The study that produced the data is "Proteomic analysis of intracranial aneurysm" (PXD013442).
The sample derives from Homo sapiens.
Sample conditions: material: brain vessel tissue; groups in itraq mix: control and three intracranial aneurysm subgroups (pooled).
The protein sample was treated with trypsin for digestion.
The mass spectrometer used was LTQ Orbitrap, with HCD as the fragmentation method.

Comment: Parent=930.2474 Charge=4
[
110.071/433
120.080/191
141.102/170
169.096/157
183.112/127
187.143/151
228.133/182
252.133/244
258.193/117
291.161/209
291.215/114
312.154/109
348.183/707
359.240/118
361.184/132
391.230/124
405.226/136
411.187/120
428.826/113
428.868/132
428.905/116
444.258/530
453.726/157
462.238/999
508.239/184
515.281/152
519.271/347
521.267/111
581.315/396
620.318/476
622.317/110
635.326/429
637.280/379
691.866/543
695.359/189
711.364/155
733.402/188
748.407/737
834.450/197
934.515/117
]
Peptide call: (itraq4)-SGNTFRPEVHLLPPPSEELALNELVTLTC(cam)LAR
Match probability: 90%
Modifications: an iTRAQ 4-plex tag on the N-terminus and carbamidomethylation on C29
Formula: C162[13C]3H269N44[15N]O50S
Calculated monoisotopic mass: 3716.9682 Da
Cleavages seen: 9 of 31
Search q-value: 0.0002
Observed mass: 3716.960 Da
Assigned peaks:
* 110.07 = imm H
* 120.08 = imm F
* 359.24 = y3+
* 405.23 = int(TFR)
* 411.19 = int(PPSE)
* 508.24 = int(PPPSE)
* 519.27 = y4+
* 620.32 = y5+
* 635.33 = b10++
* 637.28 = int(PPPSEE)
* 691.87 = b11++
* 711.36 = b18+++
* 733.40 = y6+
* 748.41 = b12++
* 834.45 = y7+